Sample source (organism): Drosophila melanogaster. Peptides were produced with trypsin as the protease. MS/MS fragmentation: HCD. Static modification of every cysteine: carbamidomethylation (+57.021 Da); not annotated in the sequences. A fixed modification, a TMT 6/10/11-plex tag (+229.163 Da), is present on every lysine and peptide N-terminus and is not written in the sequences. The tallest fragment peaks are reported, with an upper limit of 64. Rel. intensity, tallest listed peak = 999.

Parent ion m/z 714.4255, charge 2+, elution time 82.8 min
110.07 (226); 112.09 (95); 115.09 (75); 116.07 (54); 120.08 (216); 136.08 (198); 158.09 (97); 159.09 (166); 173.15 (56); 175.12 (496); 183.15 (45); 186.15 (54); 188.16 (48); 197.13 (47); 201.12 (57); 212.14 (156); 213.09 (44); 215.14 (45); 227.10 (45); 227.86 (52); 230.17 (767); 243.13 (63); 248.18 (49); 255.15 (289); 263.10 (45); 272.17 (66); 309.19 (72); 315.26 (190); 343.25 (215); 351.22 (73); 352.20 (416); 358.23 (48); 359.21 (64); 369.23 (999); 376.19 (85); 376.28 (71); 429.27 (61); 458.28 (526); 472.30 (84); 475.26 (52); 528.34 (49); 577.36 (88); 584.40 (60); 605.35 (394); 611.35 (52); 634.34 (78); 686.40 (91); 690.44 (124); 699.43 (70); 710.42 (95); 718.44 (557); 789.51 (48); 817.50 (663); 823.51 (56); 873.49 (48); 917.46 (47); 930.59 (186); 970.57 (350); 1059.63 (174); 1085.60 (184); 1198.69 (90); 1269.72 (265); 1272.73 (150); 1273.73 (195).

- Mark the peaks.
  175.12 -> y1 +R, 272.17 -> y2 +P, 369.23 -> y3 +P, 611.35 -> y5 +IE, 710.42 -> y6 +V, 823.51 -> y7 +I, 970.57 -> y8 +F, 1085.60 -> y9 +D, 343.25 -> b1 +L, 458.28 -> b2 +D, 605.35 -> b3 +F, 718.44 -> b4 +I, 817.50 -> b5 +V, 930.59 -> b6 +I, 1059.63 -> b7 +E, 158.09 -> y1-NH3, 255.15 -> y2-NH3, 351.22 -> y3-H2O, 352.20 -> y3-NH3, 315.26 -> a1, 577.36 -> a3, 690.44 -> a4, 789.51 -> a5, 215.14 -> int(IE-CO), 227.10 -> int(EP), 243.13 -> int(IE), 263.10 -> int(DF), 376.19 -> int(DFI), 475.26 -> int(DFIV), 112.09 -> imm(R-NH3), 120.08 -> imm(F), 230.17 -> cleaved tag

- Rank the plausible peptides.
  LDFIVIEPPR (confidence 0.99)

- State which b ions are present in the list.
  b1, b2, b3, b4, b5, b6 and b7.

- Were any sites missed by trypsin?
  None.

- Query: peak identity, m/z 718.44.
  The peak at m/z 718.44 is assigned to b4, which represents the first 4 residues (LDFI), charge 1+.

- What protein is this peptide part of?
  Transmembrane protein 11 homolog, mitochondrial (Pmi, Q8IQ56), residues 43 to 52.